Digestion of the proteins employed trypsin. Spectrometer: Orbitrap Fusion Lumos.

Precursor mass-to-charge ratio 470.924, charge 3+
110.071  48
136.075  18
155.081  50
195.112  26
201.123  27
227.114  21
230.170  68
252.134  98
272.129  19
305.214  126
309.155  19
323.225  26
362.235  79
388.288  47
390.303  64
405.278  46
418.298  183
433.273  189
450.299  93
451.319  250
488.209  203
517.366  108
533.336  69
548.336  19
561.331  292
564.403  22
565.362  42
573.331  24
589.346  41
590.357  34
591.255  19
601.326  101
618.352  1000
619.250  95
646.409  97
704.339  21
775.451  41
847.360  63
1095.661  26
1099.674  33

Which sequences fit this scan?
  SREDMIDIK[TMTpro], probability 99%

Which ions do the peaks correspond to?
227.114 = b2-NH3, 305.214 = intact tag, 451.319 = y1, 488.209 = b4, 564.403 = y2, 591.255 = a5, 619.250 = b5, 847.360 = b7